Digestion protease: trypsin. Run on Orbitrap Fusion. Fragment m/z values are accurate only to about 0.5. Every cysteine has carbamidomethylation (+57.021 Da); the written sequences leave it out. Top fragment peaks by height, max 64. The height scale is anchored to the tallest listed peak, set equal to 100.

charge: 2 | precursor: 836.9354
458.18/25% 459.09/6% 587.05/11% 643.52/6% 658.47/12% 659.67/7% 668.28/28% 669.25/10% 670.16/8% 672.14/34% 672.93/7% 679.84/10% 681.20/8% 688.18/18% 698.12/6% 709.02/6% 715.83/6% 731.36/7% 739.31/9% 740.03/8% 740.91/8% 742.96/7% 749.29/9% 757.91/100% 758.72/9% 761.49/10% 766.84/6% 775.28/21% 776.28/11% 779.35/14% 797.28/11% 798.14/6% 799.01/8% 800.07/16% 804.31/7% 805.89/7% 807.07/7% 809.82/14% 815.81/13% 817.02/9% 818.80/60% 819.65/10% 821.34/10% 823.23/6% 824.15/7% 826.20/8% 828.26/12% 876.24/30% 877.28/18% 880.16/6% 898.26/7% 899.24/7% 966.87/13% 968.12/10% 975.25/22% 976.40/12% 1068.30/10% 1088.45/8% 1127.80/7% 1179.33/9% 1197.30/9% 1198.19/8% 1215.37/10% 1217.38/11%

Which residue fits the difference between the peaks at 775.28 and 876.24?
The observed gap, 100.96, agrees with the residue mass of threonine (T), 101.05.

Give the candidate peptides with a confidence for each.
SAPAEELVTSTEPLTK
How sure: 0.99
Could also be: none close

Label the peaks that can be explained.
mz,ion
458.18,y4
459.09,y4+i
587.05,y5
688.18,y6
698.12,b7
757.91,y14^2
775.28,y7
776.28,y7+i
779.35,b8-H2O
797.28,b8
798.14,b8+i
876.24,y8
877.28,y8+i
880.16,b9-H2O
898.26,b9
975.25,y9
976.40,y9+i
1068.30,b11-H2O
1088.45,y10
1197.30,b12-H2O
1198.19,b12-H2O+i
1215.37,b12
1217.38,y11

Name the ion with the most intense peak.
m/z 757.91, ion y14^2, the last 14 residues (PAEELVTSTEPLTK), charge 2+.